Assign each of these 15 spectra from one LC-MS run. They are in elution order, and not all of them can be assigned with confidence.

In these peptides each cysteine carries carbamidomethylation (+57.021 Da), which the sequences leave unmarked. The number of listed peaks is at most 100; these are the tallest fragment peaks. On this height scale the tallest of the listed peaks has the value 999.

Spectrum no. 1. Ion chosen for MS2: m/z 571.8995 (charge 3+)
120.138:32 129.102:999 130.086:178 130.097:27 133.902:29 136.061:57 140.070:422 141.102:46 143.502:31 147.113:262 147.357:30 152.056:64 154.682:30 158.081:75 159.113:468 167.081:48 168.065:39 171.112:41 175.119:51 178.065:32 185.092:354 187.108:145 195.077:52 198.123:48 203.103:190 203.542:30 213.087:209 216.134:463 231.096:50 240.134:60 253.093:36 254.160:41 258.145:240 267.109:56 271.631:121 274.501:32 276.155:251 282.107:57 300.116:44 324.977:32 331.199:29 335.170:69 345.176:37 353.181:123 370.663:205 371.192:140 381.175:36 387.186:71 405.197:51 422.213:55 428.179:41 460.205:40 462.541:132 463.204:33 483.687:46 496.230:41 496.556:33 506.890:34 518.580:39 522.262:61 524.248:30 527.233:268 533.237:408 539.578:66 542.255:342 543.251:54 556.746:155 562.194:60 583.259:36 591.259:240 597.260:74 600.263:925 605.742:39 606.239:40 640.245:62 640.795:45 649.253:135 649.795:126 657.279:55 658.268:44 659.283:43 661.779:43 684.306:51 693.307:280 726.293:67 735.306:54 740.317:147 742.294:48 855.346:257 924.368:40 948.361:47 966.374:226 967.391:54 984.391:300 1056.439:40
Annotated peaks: y1-H2O 129.102, y10-H3PO4++ 600.263, SV-CO internal 159.113, SK internal 216.134, y4 542.255, y8-H3PO4 984.391, y12-H3PO4++ 693.307, y1 147.113, y7-H3PO4 855.346, y2 276.155, y2-H2O 258.145, b2-H2O 213.087, y6-H3PO4++ 370.663, y3++ 203.103, y1-NH3 130.086, y9-H3PO4++ 556.746, y6-H3PO4 740.317, SV internal 187.108, y10++ 649.253, y11-H3PO4++ 649.795, y4++ 271.631, y3-H2O 387.186, HE internal 267.109, y5 657.279, b13-H3PO4++ 735.306, y3 405.197, b2 231.096, SK-H2O internal 198.123, y12++ 742.294, b3-H2O 300.116, y7-H3PO4++ 428.179, SKED internal 460.205, SKE internal 345.176, DH internal 253.093, y4-H2O 524.248
Candidate sequences:
  ETSVSKEDT(+79.97)DHEEK (confidence 0.99)
Modifications: phosphorylation on T9; Backbone bonds with an ion: 7 of 13; Protein: PC4 and SFRS1-interacting protein (PSIP1, O75475); Residues whose order the peaks leave open: E1-T2, S3-V4, S5-T9

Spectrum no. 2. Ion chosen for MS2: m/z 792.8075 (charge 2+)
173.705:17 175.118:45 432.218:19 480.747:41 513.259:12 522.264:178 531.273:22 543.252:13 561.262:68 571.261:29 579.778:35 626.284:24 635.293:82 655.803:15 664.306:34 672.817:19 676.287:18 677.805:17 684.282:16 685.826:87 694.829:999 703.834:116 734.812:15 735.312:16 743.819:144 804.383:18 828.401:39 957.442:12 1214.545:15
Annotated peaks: y8-H3PO4++ 522.264, parent-H3PO4++ 743.819, y4 561.262, y1 175.118, y7++ 480.747, y9-H3PO4++ 579.778, y8++ 571.261, y3 432.218, y6 804.383, y5 676.287, y4-H2O 543.252
Candidate sequences:
  FT(+79.97)DT(+79.97)RKDEQER (confidence 0.99)
Modifications: phosphorylation on T2 and phosphorylation on T4; Backbone bonds with an ion: 7 of 10; Protein: Elongation factor 2 (EEF2, P13639); Residues whose order the peaks leave open: F1-D3, Q9-E10

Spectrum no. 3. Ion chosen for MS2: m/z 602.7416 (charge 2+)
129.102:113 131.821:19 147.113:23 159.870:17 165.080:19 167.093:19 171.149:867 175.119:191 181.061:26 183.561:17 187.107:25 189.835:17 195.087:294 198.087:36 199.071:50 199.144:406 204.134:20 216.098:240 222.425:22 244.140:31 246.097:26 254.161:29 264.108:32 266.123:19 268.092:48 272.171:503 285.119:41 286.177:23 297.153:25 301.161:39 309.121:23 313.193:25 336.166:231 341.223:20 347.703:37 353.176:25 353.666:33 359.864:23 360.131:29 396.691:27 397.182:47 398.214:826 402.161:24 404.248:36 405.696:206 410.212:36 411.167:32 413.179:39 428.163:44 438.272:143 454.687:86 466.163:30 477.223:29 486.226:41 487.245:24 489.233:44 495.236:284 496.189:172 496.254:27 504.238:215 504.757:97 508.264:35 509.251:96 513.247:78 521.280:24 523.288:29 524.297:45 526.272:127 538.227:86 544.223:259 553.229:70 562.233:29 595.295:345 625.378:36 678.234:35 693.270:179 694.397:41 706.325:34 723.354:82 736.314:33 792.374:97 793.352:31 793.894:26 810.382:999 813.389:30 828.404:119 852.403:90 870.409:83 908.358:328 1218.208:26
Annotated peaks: a2 171.149, y4-H3PO4 398.214, b2 199.144, y8-H3PO4 908.358, y1 175.119, y6-H3PO4 693.270, y4 496.189, y5-H3PO4 526.272, y8-H3PO4++ 454.687, y3-H3PO4 301.161, y7-H3PO4++ 411.167, y2-H3PO4 244.140, b3 286.177
Candidate sequences:
  VVSQS(+79.97)QPGS(+79.97)R (confidence 0.98)
Modifications: phosphorylation on S5 and phosphorylation on S9; Backbone bonds with an ion: 4 of 9; Protein: Isoform 4 of CLIP-associating protein 1 (CLASP1, Q7Z460-4); Residues whose order the peaks leave open: Q4-Q6, P7-S9

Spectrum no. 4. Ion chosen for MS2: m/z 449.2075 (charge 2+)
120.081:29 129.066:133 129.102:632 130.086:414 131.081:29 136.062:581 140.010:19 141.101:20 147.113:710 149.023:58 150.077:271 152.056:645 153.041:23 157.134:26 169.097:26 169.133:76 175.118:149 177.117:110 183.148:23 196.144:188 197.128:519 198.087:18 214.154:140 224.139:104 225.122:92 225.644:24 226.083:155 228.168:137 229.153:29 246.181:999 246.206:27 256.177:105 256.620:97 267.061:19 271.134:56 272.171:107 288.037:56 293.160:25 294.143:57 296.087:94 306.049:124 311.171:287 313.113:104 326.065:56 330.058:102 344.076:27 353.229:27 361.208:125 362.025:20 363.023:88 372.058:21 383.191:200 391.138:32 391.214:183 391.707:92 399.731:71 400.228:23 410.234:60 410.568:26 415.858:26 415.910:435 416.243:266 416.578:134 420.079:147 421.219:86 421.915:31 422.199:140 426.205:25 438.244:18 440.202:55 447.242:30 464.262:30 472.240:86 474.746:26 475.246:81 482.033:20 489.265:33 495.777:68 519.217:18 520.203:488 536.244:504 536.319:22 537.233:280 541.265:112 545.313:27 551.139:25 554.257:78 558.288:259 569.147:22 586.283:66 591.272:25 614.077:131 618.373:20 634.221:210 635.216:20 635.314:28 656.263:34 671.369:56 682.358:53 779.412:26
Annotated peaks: y2 246.181, y1 147.113, y1-H2O 129.102, y1-NH3 130.086, b3-H3PO4 311.171, y5-H3PO4 558.288, b5-H2O 634.221, a2 214.154, y2-H2O 228.168, y3 361.208, b2-H2O 224.139, b2-NH3 225.122, y4-NH3 472.240, b5-H3PO4 554.257, y6-H3PO4 671.369, parent-H2O++ 440.202, y5 656.263, y4 489.265, b3-H2O 391.138, y2-NH3 229.153
Candidate sequences:
  QIS(+79.97)QDVK (confidence 0.99)
Modifications: phosphorylation on S3; Backbone bonds with an ion: 5 of 6; Protein: AMP deaminase 2 (AMPD2, Q01433); Residues whose order the peaks leave open: Q1-I2

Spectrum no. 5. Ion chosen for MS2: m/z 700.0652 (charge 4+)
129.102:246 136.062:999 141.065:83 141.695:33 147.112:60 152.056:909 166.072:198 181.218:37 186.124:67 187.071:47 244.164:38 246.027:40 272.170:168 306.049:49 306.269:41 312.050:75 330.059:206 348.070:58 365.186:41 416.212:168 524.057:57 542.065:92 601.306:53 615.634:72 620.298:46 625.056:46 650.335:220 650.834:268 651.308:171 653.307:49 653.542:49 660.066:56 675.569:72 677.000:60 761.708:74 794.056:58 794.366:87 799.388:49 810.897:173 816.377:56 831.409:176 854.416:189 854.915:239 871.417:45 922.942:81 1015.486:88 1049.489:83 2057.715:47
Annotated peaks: y1-H2O 129.102, y17++ M+1 854.915, y17++ 854.416, y9 831.409, y16++ 810.897, y9++ 416.212, y23+++ 794.366, y21-H3PO4++ 1049.489, y18++ 922.942, parent-H3PO4++++ 675.569, y18+++ 615.634, y1 147.112, y20+++ 677.000, b2 187.071
Candidate sequences:
  ADTEGKS(+79.97)PSHSSSNRPFTPPTSTGGSK (confidence 0.80)
  ADTEGKSPS(+79.97)HSSSNRPFTPPTSTGGSK (confidence 0.10)
The site of the modification is ambiguous.
Protein: Mediator of RNA polymerase II transcription subunit 1 (MED1, Q15648)

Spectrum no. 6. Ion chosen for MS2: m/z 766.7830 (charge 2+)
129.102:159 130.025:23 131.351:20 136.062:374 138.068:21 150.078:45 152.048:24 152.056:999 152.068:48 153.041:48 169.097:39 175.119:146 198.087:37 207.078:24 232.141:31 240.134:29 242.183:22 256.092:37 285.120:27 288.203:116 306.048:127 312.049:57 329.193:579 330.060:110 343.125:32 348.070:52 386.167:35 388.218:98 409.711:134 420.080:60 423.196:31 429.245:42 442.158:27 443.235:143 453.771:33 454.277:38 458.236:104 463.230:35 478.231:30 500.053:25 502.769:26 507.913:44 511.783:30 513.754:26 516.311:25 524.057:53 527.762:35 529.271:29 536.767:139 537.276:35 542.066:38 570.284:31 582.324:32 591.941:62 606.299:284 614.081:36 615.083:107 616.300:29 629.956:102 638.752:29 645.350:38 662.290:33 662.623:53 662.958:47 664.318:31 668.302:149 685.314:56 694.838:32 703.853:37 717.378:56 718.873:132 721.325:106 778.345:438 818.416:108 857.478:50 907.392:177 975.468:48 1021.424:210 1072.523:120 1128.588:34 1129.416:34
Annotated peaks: y3 329.193, y7 778.345, y5 606.299, y9 1021.424, y8 907.392, y1 175.119, y4 443.235, y6 721.325, b3-H2O 198.087, y2 232.141, b4-H3PO4 285.120
Candidate sequences:
  ASGS(+79.97)ENEGDYNPGR (confidence 0.85)
  AS(+79.97)GSENEGDYNPGR (confidence 0.15)
The site of the modification is ambiguous.
Modifications: phosphorylation on S4; Backbone bonds with an ion: 9 of 13; Protein: DNA topoisomerase 2-beta (TOP2B, Q02880); Residues whose order the peaks leave open: A1-E5

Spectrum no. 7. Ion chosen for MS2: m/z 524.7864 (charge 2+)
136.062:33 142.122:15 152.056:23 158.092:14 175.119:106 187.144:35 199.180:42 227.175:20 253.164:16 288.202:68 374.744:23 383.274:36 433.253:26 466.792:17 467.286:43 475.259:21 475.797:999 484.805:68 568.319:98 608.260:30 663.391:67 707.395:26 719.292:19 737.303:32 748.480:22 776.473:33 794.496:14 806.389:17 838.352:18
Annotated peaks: parent-H3PO4++ 475.797, y1 175.119, y5-H3PO4 568.319, y2 288.202, b6-H3PO4 663.391, a2 199.180, b3 383.274, b7-H3PO4 776.473, b2 227.175, y1-NH3 158.092
Candidate sequences:
  LLRPNS(+79.97)LR (confidence 0.98)
Modifications: phosphorylation on S6; Backbone bonds with an ion: 4 of 7; Protein: MAP kinase-activating death domain protein (MADD, Q8WXG6); Residues whose order the peaks leave open: P4-S6

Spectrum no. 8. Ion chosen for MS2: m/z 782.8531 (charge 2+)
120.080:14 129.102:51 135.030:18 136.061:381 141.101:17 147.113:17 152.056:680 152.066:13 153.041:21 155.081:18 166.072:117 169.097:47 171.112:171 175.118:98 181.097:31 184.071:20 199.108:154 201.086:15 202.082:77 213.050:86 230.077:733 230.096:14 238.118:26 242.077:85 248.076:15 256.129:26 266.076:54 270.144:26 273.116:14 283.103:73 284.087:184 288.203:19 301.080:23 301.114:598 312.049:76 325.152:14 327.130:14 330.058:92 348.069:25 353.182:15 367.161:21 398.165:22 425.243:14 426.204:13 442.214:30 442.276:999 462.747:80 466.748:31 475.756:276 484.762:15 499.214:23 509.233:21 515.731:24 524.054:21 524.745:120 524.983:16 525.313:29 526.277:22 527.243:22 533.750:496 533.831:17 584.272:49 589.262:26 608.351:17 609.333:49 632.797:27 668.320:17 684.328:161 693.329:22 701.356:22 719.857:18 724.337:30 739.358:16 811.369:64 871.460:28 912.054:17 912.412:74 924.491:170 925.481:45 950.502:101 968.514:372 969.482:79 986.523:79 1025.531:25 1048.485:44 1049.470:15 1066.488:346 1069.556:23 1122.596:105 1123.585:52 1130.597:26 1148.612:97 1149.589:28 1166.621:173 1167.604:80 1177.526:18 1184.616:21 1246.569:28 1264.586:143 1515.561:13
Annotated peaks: y4 442.276, b2 230.077, b3 301.114, y10++ 533.750, y10-H3PO4 968.514, y10 1066.488, b3-NH3 284.087, y12-H3PO4 1166.621, GL internal 171.112, PT internal 199.108, y12 1264.586, y10-H2O++ 524.745, y1 175.118, b2-NH3 213.050, a2 202.082, y8 912.412, b3-H2O 283.103, y7 811.369, y11++ 584.272, AP internal 169.097, y10-H2O 1048.485, PT-H2O internal 181.097, y6 724.337, y5-H3PO4 525.313, y12-H2O 1246.569, y9-H3PO4 871.460, y12++ 632.797, APT internal 270.144, TPG internal 256.129, TPG-H2O internal 238.118, b5 499.214, y11-H3PO4 1069.556, b4 398.165, y2 288.203, PG internal 155.081, y13++ 668.320, AP-CO internal 141.101, PTPG internal 353.182, y10-H3PO4++ 484.762, y10-NH3 1049.470, a3 273.116
Candidate sequences:
  NDAPTPGTSTT(+79.97)PGLR (confidence 0.90)
  NDAPTPGTST(+79.97)TPGLR (confidence 0.05)
The site of the modification is ambiguous.
Modifications: phosphorylation on T11; Backbone bonds with an ion: 10 of 14; Protein: Transducin-like enhancer protein 3 (TLE3, Q04726); Residues whose order the peaks leave open: N1-D2, P6-G7, T10-T11, P12-G13

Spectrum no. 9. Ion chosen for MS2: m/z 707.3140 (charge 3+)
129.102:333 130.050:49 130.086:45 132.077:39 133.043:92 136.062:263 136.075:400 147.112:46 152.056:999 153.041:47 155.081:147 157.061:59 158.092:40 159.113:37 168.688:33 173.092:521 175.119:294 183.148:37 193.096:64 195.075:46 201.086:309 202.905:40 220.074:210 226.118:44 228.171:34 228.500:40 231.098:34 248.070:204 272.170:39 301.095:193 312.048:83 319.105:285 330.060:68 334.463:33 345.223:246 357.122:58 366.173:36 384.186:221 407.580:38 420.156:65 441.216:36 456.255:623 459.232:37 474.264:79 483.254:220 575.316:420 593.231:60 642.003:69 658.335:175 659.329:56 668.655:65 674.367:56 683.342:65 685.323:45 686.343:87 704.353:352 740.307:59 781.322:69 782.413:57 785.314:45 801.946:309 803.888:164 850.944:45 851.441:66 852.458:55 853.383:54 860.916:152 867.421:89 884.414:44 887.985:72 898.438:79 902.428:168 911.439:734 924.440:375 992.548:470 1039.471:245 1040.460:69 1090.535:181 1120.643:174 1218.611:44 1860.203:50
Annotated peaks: y17-H3PO4++ 911.439, y4-H2O 456.255, a2 173.092, y5 575.316, Y immonium 136.075, y8 924.440, y6 704.353, b2 201.086, y1 175.119, y3 345.223, y9 1039.471, y15-H3PO4++ 803.888, y16-H3PO4++ 860.916, y7 867.421, y6-H2O 686.343, y4 474.264, b9-H3PO4 884.414, y1-NH3 158.092, TNSR internal 459.232, ET internal 231.098
Candidate sequences:
  AETNSRVS(+79.97)GVDGYETEGIR (confidence 0.60)
  AETNS(+79.97)RVSGVDGYETEGIR (confidence 0.35)
The site of the modification is ambiguous.
Protein: DNA replication licensing factor MCM6 (MCM6, Q14566)

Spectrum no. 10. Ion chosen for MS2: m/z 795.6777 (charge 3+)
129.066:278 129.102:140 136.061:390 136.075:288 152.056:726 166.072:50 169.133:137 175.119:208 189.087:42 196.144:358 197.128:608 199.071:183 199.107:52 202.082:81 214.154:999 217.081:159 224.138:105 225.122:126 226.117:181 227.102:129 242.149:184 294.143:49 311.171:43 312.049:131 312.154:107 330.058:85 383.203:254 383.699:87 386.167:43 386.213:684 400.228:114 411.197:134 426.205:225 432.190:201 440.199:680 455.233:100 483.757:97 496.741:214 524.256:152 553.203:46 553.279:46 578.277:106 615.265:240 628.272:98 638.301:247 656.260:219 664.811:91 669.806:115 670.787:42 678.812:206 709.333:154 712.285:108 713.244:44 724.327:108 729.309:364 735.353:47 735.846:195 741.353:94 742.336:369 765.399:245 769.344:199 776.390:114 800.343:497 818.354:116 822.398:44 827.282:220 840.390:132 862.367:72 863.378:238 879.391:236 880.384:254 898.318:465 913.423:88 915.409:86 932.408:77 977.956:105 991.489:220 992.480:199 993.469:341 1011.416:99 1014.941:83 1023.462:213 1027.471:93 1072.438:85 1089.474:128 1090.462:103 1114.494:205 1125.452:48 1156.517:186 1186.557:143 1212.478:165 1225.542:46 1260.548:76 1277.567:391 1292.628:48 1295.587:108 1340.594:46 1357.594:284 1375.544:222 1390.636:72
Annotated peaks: a2 214.154, y3 386.213, b8-H2O++ 440.199, y7-H3PO4 800.343, y7 898.318, y11-H3PO4 1277.567, b7-H2O 742.336, y6-H3PO4 729.309, b9-NH3 993.469, Y immonium 136.075, b12-NH3 1357.594, b8-NH3 880.384, y5-H3PO4 615.265, b8-H2O 879.391, y11 1375.544, y6 827.282, b9-H2O++ 496.741, y18-H3PO4++ 1023.462, y1 175.119, b12-H2O++ 678.812, y10-H3PO4 1114.494, b9-H2O 992.480, b13-NH3++ 735.846, b10-NH3 1156.517, b2 242.149, SE-H2O internal 199.071, y10 1212.478, SE internal 217.081, b2-NH3 225.122, b3-NH3 312.154, b10-H2O++ 578.277, b2-H2O 224.138, y4-H3PO4 455.233, y8 1011.416, y9-H3PO4 1027.471, y8-H3PO4 913.423, y16-H3PO4++ 915.409, y18++ 1072.438, SN internal 202.082, y12-H3PO4 1390.636, y9 1125.452, b13-H2O++ 735.353, y4 553.203, y5 713.244, b3-H2O 311.171, ST internal 189.087
Candidate sequences:
  QISESTNHIYSNLANCS(+79.97)PNR (confidence 0.99)
Modifications: phosphorylation on S17; Backbone bonds with an ion: 11 of 19; Protein: Mast/stem cell growth factor receptor Kit (KIT, P10721); Residues whose order the peaks leave open: Q1-I2, S3-I9, P18-N19

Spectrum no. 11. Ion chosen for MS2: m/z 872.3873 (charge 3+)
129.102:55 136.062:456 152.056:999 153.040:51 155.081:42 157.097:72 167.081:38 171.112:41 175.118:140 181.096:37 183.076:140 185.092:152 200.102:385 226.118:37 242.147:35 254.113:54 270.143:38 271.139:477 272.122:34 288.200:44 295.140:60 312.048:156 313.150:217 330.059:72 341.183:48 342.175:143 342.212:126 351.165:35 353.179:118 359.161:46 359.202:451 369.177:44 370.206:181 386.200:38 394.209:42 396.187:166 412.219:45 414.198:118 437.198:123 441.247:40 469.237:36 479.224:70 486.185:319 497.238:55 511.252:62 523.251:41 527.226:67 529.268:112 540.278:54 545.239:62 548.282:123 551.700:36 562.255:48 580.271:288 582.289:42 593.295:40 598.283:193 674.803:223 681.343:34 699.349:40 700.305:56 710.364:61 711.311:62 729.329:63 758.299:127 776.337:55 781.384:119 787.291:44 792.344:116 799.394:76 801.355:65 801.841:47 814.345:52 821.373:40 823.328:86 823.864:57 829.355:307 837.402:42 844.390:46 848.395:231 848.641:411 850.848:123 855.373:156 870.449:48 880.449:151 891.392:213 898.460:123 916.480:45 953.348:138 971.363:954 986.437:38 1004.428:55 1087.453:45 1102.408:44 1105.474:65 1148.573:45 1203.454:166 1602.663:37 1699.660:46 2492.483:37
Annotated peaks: y8 971.363, b3 271.139, y3 359.202, b2 200.102, y8++ 486.185, PSQ internal 313.150, PSPSQT internal 598.283, b4 370.206, y10 1203.454, y3-NH3 342.175, y1 175.118, b2-NH3 183.076, y8-H2O 953.348, y13++ 758.299, a4 342.212, y8-H3PO4++ 437.198, b10-H2O 898.460, b4-NH3 353.179, PSQT internal 414.198, y5-H3PO4 529.268, b9-H2O 799.394, y15-H3PO4++ 801.355, y10-H3PO4 1105.474, b6-NH3 511.252, PSQTM internal 545.239, PSQ-H2O internal 295.140, y7-H3PO4 776.337, PSPSQ internal 497.238, y9-H3PO4 1004.428, b3-NH3 254.113, y15 1699.660, b10 916.480, PSPS internal 369.177, y9 1102.408, y6 787.291, b5 441.247, y9++ 551.700, AVA internal 242.147, SPS internal 272.122
Candidate sequences:
  AQAVASTSTVPSPSQTMPSCTS(+79.97)PSR (confidence 0.90)
  AQAVASTSTVPSPSQTMPSCT(+79.97)SPSR (confidence 0.05)
The site of the modification is ambiguous.
Modifications: phosphorylation on S22; Backbone bonds with an ion: 12 of 24; Protein: AN1-type zinc finger protein 2B (ZFAND2B, Q8WV99); Residues whose order the peaks leave open: A1-Q2, S6-V10, P11-S12, P13-Q15, P18-S19, C20-S22, P23-S24

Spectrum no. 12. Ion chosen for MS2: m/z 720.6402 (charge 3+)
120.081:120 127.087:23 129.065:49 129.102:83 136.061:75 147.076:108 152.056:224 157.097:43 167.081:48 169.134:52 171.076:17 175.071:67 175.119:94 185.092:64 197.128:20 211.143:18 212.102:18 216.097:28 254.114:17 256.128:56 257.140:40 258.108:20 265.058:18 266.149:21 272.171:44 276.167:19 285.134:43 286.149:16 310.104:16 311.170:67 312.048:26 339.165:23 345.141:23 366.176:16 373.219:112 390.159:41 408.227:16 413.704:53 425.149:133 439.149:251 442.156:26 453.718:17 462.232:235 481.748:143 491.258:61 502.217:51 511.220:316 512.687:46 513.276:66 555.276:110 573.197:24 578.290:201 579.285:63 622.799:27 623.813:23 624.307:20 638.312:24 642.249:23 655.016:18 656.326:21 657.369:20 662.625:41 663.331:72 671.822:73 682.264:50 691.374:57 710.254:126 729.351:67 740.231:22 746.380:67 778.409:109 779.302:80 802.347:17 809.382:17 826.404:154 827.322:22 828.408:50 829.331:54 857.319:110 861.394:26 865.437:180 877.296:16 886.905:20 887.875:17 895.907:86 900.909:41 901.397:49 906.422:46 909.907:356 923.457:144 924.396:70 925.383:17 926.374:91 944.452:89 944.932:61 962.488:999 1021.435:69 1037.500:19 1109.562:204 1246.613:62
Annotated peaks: y9 962.488, y10 1109.562, y5 578.290, y8 865.437, y9++ 481.748, F immonium 120.081, y10++ 555.276, y7 778.409, a2 147.076, y1 175.119, y16-H3PO4++ 895.907, b2 175.071, y11 1246.613, y4 491.258, y6 691.374, y15++ 861.394, y11++ 623.813, TEN internal 345.141, PS(+79.97)TENM internal 740.231, y2 276.167, b3-H2O 254.114
Candidate sequences:
  SSPS(+79.97)TENMHFPSSISSQTR (confidence 0.75)
  SSPST(+79.97)ENMHFPSSISSQTR (confidence 0.15)
The site of the modification is ambiguous.
Protein: C-myc promoter-binding protein (DENND4A, Q7Z401)

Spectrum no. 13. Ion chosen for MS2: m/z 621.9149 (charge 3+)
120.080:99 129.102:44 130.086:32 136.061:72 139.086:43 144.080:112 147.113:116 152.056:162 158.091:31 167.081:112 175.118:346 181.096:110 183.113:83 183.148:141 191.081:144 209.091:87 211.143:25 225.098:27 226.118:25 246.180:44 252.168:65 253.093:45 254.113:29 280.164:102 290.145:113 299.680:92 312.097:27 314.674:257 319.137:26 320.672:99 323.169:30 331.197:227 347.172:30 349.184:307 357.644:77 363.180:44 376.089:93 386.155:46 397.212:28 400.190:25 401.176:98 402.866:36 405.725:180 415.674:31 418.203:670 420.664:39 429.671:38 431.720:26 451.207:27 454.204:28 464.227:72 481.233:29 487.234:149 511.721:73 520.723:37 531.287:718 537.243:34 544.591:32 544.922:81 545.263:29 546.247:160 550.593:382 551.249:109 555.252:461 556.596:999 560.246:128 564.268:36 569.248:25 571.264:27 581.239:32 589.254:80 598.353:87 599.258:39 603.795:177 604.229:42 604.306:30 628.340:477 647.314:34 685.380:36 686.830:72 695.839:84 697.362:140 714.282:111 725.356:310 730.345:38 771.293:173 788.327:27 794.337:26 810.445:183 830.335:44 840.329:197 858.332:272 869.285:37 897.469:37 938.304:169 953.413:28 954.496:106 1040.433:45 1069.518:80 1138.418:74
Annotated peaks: y4 531.287, y3 418.203, y5 628.340, y1 175.118, y6-H3PO4++ 349.184, b9-H3PO4 858.332, y5++ 314.674, y7-H3PO4 810.445, y7-H3PO4++ 405.725, y11-H3PO4++ 603.795, b9-H2O 938.304, b2-H2O 191.081, PL-CO internal 183.148, y6-H3PO4 697.362, y2 290.145, b7-H3PO4 714.282, a2 181.096, y9-H3PO4 954.496, y3-NH3 401.176, b3 376.089, b2 209.091, y13-H3PO4++ 695.839, parent-H3PO4+++ 589.254, y10-H3PO4 1069.518, b7-H3PO4++ 357.644, b11-H3PO4 1138.418, b8-H3PO4++ 386.155, HD internal 253.093, b6-H3PO4 599.258, b9-H3PO4++ 429.671, b8 869.285, y8-H3PO4 897.469, y12-H3PO4++ 647.314, y1-NH3 158.091, SH internal 225.098, y3-H2O 400.190, PL internal 211.143
Candidate sequences:
  (-17.03)-QPS(+79.97)PSHDGSLS(+79.97)PLQDR (confidence 0.99)
Modifications: cyclisation to pyroglutamate on the N-terminus, phosphorylation on S3 and phosphorylation on S11; Backbone bonds with an ion: 8 of 15; Protein: Protein phosphatase 1 regulatory subunit 14A (PPP1R14A, Q96A00); Residues whose order the peaks leave open: Q1-P2, P4-G8, S9-S11

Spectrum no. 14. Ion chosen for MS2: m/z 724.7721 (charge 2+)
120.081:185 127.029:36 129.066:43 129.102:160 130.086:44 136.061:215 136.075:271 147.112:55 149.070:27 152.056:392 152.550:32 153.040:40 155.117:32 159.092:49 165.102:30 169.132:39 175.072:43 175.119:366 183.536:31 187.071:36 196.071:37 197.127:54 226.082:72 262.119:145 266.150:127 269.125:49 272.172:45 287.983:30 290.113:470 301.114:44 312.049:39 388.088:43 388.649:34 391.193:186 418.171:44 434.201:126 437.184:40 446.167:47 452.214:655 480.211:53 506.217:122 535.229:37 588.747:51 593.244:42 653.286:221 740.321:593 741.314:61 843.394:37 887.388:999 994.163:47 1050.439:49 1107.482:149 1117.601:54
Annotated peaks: y7 887.388, y6 740.321, y1 175.119, Y immonium 136.075, y5 653.286, y3 391.193, F immonium 120.081, y9 1107.482, y4 506.217, y10-H3PO4++ 588.747, y8 1050.439, b4-H3PO4 301.114, S(+79.97)GY internal 388.088, b2 175.072
Candidate sequences:
  SSS(+79.97)GYFSFDTDR (confidence 0.95)
Modifications: phosphorylation on S3; Backbone bonds with an ion: 9 of 11; Protein: Bcl-2-like protein 11 (BCL2L11, O43521); Residues whose order the peaks leave open: T10-D11

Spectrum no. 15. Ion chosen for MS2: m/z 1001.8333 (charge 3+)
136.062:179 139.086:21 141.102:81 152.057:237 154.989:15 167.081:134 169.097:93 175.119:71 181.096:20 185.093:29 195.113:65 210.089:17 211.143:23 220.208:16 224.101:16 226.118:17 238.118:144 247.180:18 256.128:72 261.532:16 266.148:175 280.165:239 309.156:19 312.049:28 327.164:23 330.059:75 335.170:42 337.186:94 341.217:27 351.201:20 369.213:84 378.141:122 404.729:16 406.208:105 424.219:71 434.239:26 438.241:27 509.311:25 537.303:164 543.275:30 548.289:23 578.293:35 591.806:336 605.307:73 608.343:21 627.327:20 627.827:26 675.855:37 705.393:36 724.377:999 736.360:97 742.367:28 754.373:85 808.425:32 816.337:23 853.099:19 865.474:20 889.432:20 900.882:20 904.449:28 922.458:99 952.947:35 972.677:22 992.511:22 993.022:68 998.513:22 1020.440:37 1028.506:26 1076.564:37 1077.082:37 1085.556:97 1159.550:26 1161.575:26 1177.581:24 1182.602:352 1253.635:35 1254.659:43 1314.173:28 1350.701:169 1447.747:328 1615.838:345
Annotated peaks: y13++ 724.377, y10 1182.602, y15 1615.838, y10++ 591.806, y13 1447.747, b3-H3PO4 280.165, PAP internal 266.148, y12 1350.701, PAPSAL internal 537.303, SAP-H2O internal 238.118, b2-H3PO4 167.081, b3 378.141, b11-H3PO4 922.458, y9 1085.556, b4-H3PO4 337.186, AP internal 169.097, b9-H3PO4 754.373, PSAL internal 369.213, AP-CO internal 141.102, y5 605.307, SAP internal 256.128, y1 175.119, b5-H3PO4 424.219, PP internal 195.113, b11 1020.440, y21++ 1076.564, y12++ 675.855, y11 1253.635, y15++ 808.425, y9++ 543.275, PS internal 185.093, y6 742.367, PAPPA internal 434.239, y11++ M+1 627.827, b14-H3PO4 1177.581, PL internal 211.143, y4 548.289, ASAP internal 327.164, y19++ 992.511, y11++ 627.327, y7 889.432
Candidate sequences:
  S(+79.97)PLGSTASAPAPSALPAPPAPPVFHGMLER (confidence 0.95)
Modifications: phosphorylation on S1; Backbone bonds with an ion: 14 of 29; Protein: Histone-lysine N-methyltransferase SETDB1 (SETDB1, Q15047); Residues whose order the peaks leave open: S1-L3, G4-A9, P10-A11, P12-L15, P16-A17, P22-V23, M27-E29

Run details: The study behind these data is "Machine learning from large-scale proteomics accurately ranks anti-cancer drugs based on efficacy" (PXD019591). Organism: Homo sapiens. Sample conditions: material: cancer cell line. Protein digestion was performed with trypsin. The instrument was Q Exactive Plus, and the fragmentation method was HCD.